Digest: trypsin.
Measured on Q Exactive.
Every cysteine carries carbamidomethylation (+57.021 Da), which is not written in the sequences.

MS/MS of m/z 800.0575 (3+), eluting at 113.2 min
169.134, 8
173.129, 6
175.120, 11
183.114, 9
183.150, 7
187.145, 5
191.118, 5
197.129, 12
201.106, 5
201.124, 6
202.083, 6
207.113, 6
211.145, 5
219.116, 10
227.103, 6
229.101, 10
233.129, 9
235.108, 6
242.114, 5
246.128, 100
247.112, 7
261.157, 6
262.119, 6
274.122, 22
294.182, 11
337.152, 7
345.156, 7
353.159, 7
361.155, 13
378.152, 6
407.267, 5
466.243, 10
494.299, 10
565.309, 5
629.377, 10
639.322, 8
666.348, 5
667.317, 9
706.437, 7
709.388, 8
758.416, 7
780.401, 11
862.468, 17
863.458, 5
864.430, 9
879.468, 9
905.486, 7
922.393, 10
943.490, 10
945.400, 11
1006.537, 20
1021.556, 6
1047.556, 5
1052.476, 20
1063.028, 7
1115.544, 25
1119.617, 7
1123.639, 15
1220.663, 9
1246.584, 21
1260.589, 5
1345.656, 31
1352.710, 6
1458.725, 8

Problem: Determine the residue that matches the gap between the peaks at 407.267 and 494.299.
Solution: The interval measures 87.032 and matches serine (S), residue mass 87.032.

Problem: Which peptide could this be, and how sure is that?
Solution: CLSNLTGGHIVMGDSFNTSLFK, 99%

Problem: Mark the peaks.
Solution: 246.128 [a2]; 274.122 [b2]; 294.182 [y2]; 353.159 [internal TGGH]; 361.155 [b3]; 407.267 [y3]; 494.299 [y4]; 709.388 [y6]; 943.490 [y8]; 1063.028 [y20(2+)]; 1115.544 [y10]; 1246.584 [y11]; 1345.656 [y12]; 1458.725 [y13]

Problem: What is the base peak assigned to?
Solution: The identity of the m/z 246.128 peak is a2: the first 2 residues (CL), charge 1+, minus CO.

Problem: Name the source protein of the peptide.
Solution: Protein transport protein SEC23 (sec23b, A0A8C4IAY9), residues 363 to 384.

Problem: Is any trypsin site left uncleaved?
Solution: None present.